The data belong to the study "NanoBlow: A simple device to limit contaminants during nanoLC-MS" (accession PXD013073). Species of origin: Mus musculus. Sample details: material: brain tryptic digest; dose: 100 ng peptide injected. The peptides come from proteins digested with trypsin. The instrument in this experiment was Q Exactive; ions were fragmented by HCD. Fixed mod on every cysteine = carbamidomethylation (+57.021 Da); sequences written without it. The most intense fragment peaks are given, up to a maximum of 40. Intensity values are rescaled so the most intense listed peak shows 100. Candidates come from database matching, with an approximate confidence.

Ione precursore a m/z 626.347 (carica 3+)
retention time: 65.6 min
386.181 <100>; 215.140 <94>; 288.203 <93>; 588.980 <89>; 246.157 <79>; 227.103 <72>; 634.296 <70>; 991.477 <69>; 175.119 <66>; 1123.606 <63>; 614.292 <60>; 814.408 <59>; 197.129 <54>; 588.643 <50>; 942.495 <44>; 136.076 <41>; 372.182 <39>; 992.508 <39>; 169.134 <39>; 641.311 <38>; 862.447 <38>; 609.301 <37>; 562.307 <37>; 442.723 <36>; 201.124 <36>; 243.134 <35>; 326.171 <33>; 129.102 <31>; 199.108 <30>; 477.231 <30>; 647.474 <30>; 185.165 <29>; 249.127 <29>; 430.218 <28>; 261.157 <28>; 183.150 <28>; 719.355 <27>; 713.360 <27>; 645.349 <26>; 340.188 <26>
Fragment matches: 261.157: y(2) +NK, 477.231: y(4) +SE, 614.292: y(5) +H, 713.360: y(6) +V, 814.408: y(7) +T, 1123.606: y(10) +PVL, 562.307: y(10)^2+, 588.643: y(16)^3+, 340.188: b(3) +LPE, 129.102: y(1)-H2O, 183.150: a(2), 326.171: internal PEV, 588.980: y(16)^3+ M+1
Best match: LPEVSVEPVLTVHSENK, 90%
Chemical formula: C83H137N21O28
Explained intensity: 30%
Protein match: Pinin (Pnn, O35691)
Protein positions: 545-561
Organism: Mus musculus
Stretches of unproven order: P2-E3, V4-E7, P8-L10, S14-E15, N16-K17